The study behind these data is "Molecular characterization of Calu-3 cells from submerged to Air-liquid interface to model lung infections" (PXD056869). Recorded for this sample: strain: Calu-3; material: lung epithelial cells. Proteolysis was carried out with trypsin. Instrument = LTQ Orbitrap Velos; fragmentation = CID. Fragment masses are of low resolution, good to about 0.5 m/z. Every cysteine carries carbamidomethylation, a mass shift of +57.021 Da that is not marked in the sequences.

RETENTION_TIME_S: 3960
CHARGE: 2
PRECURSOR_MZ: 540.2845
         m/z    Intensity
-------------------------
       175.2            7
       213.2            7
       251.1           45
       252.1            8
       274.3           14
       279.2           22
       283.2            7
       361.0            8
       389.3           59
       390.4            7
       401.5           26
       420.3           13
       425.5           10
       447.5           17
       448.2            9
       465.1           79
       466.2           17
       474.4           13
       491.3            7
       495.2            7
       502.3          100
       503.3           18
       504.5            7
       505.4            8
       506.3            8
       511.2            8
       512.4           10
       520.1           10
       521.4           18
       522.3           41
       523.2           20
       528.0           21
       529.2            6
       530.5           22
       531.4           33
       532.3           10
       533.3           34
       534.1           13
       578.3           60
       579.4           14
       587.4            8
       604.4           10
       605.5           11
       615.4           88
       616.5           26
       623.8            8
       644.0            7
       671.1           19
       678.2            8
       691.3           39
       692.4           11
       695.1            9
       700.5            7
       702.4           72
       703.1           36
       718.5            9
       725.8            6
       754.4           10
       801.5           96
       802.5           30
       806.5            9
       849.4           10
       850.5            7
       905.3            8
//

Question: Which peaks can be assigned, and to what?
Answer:
175.2	y_1
274.3	y_2
389.3	y_3
502.3	y_4
615.4	y_5
801.5	y_6
401.5	y_6(2+)
279.2	b_2
465.1	b_3
578.3	b_4
691.3	b_5
806.5	b_6
251.1	a_2
531.4	p-H2O(2+)
390.4	y_3+i
466.2	b_3+i
503.3	y_4+i
579.4	b_4+i
616.5	y_5+i
692.4	b_5+i
802.5	y_6+i

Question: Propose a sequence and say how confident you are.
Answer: {"DYWLIDVR": 0.99}

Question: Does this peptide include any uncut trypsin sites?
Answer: No missed cleavages.

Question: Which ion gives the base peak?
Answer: The ion y_4 accounts for m/z 502.3: the last 4 residues (IDVR), charge 1+.

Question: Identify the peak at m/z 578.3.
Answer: That peak, m/z 578.3, is b_4: the first 4 residues (DYWL), charge 1+.

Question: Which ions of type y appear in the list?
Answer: y1, y2, y3, y4, y5 and y6.